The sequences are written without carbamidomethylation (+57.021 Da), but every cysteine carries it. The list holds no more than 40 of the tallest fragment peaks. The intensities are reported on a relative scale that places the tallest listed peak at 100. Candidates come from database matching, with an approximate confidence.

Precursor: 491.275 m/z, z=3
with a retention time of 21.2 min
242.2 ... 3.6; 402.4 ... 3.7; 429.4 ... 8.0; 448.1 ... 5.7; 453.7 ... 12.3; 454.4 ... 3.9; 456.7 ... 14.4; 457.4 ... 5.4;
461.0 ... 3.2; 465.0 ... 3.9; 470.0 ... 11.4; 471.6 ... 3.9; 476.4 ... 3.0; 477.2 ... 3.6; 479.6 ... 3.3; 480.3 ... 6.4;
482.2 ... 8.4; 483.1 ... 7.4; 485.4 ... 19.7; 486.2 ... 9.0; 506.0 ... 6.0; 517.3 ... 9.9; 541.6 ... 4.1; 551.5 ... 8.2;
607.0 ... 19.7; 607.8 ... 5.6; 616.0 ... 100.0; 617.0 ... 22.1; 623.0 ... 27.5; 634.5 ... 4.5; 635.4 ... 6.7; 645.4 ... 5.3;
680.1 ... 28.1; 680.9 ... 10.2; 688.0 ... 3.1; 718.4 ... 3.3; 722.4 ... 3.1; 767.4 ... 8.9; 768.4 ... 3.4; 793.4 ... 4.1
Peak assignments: 616.0 (y10^2), 680.1 (y11^2), 607.0 (y10-H2O^2), 453.7 (y11^3), 517.3 (y4), 551.5 (y9^2), 429.4 (y7^2), 645.4 (y5), 402.4 (y3), 242.2 (b2)
ID: LKEDEVLKDNIR
How sure: 99%
Alternatives: nothing close
Mods: none
Theoretical neutral mass: 1470.8042 Da
Order taken from the database: D4-E5, V6-L7, N10-R12

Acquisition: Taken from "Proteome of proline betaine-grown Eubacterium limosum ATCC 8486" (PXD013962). Organism: Eubacterium limosum. Recorded for this sample: strain: ATCC 8486; material: cells; medium: defined medium with 50 mM proline betaine; treatment: growth substrate proline betaine. The protease here was trypsin. Data were collected on Orbitrap Fusion. The fragment scans are low resolution (about ±0.5 m/z).